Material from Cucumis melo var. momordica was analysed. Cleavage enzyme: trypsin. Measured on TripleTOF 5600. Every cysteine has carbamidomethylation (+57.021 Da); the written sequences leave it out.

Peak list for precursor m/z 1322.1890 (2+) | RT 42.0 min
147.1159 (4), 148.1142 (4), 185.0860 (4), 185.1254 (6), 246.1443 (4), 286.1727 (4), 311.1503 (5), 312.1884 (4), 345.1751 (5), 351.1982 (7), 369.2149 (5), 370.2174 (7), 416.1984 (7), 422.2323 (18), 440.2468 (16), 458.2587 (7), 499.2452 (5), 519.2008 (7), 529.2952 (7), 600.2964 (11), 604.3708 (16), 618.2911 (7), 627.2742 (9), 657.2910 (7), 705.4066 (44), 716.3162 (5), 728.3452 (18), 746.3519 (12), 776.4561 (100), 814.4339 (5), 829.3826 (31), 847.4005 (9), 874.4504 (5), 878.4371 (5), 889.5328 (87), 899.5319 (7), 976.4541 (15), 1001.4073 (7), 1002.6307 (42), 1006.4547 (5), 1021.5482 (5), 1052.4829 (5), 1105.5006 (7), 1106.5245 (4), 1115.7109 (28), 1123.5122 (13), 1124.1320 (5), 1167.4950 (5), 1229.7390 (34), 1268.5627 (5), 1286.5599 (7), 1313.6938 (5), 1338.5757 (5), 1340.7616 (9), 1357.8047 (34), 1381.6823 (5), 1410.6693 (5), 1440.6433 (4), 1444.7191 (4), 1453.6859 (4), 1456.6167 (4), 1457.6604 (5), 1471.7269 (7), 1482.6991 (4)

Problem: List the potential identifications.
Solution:
#1 ALTTACGATFEYQNLIIATGSTVIK (prob. 99%)

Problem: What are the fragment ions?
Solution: b2 = 185.1254; b3 = 286.1727; int GSTV = 345.1751; b4-18 = 369.2149; b5-18 = 440.2468; b5 = 458.2587; y6 = 604.3708; b6 = 618.2911; b7-18 = 657.2910; y7 = 705.4066; b8-18 = 728.3452; b8 = 746.3519; y8 = 776.4561; b9-18 = 829.3826; b9 = 847.4005; y9 = 889.5328; b10-18 = 976.4541; y10 = 1002.6307; b11-18 = 1105.5006; y11 = 1115.7109; b11 = 1123.5122; y12 = 1229.7390; b12-18 = 1268.5627; b12 = 1286.5599; parent-17^2+ = 1313.6938; y13-17 = 1340.7616; y13 = 1357.8047

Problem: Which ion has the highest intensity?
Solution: The m/z 776.4561 peak is y8, meaning the last 8 residues (ATGSTVIK), charge 1+.

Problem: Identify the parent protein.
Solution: monodehydroascorbate reductase (NADH) (E5676_scaffold352G003660, A0A5D3DNM4), residues 104 to 128.

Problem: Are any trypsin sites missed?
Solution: It has none.

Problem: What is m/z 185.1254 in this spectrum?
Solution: It is b2 at m/z 185.1254: the first 2 residues (AL), charge 1+.